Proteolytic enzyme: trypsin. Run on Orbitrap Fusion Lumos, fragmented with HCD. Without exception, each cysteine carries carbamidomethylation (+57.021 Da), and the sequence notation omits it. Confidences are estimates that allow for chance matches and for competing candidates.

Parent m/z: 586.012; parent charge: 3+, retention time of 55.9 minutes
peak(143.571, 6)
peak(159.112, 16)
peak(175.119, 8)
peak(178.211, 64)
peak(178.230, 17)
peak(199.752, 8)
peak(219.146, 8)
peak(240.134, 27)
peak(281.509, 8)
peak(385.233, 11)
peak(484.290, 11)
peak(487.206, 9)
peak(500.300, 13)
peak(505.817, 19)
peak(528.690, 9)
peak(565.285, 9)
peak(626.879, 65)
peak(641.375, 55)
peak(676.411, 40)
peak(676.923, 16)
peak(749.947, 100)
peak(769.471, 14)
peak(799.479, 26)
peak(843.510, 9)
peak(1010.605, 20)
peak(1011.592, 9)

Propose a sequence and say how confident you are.
ASVFVK[GG]LQKPNAAIR
Probability correct: 0.99

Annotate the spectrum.
175.119 (y1), 240.134 (b3-18), 385.233 (y7^2+), 484.290 (int(K[GG]LQ)), 500.300 (y12^3+), 505.817 (y9^2+), 626.879 (y10^2+), 641.375 (y6), 676.411 (y11^2+), 749.947 (y12^2+), 769.471 (y7), 799.479 (y13^2+), 1010.605 (y9)